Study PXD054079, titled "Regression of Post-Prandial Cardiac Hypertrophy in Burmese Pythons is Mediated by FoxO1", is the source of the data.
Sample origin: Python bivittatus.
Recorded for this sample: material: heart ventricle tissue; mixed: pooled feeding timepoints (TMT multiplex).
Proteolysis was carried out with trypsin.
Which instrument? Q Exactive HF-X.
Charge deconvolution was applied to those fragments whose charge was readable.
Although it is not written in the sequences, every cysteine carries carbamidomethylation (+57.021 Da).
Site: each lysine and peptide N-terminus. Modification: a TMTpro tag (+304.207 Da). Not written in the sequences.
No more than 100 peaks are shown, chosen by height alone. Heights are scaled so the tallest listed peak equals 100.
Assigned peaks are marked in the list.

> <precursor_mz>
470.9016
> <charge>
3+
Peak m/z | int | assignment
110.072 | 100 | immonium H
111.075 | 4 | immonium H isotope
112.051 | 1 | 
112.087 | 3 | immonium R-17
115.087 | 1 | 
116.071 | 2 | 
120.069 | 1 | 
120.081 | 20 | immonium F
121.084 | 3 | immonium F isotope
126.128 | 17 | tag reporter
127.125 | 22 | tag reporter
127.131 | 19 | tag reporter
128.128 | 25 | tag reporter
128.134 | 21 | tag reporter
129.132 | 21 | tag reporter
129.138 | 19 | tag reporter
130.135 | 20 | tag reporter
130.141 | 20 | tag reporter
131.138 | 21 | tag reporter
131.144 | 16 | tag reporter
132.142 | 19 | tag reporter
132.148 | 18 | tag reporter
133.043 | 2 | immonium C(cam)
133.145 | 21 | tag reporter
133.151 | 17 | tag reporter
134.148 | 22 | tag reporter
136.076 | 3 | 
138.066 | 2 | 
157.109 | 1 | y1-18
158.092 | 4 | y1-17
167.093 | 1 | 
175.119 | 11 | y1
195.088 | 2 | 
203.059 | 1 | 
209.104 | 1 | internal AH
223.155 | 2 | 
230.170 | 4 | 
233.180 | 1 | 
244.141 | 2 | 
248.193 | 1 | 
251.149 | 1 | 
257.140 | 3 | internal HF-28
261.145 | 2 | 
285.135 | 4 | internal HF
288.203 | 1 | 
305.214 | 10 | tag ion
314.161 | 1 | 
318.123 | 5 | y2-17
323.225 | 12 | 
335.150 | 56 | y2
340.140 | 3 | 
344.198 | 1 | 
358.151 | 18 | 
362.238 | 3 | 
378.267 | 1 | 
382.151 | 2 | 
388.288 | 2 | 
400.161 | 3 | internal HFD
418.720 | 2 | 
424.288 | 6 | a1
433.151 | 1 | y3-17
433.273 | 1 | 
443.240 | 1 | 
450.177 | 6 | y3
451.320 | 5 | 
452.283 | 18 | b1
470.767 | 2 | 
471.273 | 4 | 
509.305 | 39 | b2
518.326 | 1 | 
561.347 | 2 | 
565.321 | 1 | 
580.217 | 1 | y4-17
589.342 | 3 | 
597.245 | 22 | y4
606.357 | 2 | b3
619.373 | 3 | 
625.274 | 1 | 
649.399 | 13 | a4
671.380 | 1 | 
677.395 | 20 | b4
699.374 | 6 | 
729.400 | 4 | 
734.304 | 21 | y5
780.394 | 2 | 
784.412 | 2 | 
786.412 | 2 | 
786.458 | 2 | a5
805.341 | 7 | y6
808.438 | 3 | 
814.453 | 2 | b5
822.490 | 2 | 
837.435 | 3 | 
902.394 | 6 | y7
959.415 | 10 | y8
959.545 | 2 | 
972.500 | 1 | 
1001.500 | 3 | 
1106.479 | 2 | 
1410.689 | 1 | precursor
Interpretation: FGPAHFDCR (99%)
Formula: C57[13C]7H92N16[15N]2O16S
Monoisotopic mass: 1409.6835 Da
Intensity explained: 85%
Bonds covered: 8 of 8
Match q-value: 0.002
Observed mass: 1409.683 Da